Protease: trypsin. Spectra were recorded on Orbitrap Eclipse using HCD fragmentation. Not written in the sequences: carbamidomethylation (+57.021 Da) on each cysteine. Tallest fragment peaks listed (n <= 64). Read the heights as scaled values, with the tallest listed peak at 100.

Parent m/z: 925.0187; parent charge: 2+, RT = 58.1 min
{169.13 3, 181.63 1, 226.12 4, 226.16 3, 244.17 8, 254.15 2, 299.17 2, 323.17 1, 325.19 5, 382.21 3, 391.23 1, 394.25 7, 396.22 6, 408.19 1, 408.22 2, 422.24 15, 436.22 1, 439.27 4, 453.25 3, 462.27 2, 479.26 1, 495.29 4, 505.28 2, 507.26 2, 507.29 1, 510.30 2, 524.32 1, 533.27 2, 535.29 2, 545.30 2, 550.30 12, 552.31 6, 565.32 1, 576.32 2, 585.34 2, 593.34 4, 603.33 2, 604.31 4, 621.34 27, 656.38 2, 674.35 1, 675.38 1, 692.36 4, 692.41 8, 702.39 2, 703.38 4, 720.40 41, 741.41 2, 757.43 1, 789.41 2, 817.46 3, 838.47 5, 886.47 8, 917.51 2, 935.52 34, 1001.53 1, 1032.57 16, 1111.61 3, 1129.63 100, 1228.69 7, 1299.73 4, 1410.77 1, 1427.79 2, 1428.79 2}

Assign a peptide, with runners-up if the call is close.
PAGPVQAVPPPPPVATEPK
Match confidence: 99%

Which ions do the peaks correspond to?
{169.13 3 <?>, 181.63 1 <?>, 226.12 4 <b3>, 226.16 3 <y2-H2O>, 244.17 8 <y2>, 254.15 2 <internal GPV>, 299.17 2 <internal VQA>, 323.17 1 <b4>, 325.19 5 <internal PVQ>, 382.21 3 <internal GPVQ>, 391.23 1 <internal VPPP>, 394.25 7 <a5>, 396.22 6 <internal PVQA>, 408.19 1 <?>, 408.22 2 <?>, 422.24 15 <b5>, 436.22 1 <?>, 439.27 4 <?>, 453.25 3 <?>, 462.27 2 <internal PPPVA>, 479.26 1 <?>, 495.29 4 <internal PVQAV>, 505.28 2 <?>, 507.26 2 <?>, 507.29 1 <?>, 510.30 2 <?>, 524.32 1 <?>, 533.27 2 <b6-NH3>, 535.29 2 <?>, 545.30 2 <y5>, 550.30 12 <b6>, 552.31 6 <?>, 565.32 1 <y11++>, 576.32 2 <?>, 585.34 2 <internal PPPPPV>, 593.34 4 <a7>, 603.33 2 <b7-H2O>, 604.31 4 <b7-NH3>, 621.34 27 <b7>, 656.38 2 <?>, 674.35 1 <?>, 675.38 1 <?>, 692.36 4 <?>, 692.41 8 <a8>, 702.39 2 <b8-H2O>, 703.38 4 <b8-NH3>, 720.40 41 <b8>, 741.41 2 <y7>, 757.43 1 <?>, 789.41 2 <?>, 817.46 3 <b9>, 838.47 5 <y8>, 886.47 8 <?>, 917.51 2 <y9-H2O>, 935.52 34 <y9>, 1001.53 1 <?>, 1032.57 16 <y10>, 1111.61 3 <y11-H2O>, 1129.63 100 <y11>, 1228.69 7 <y12>, 1299.73 4 <y13>, 1410.77 1 <y14-NH3>, 1427.79 2 <y14>, 1428.79 2 <y14 isotope>}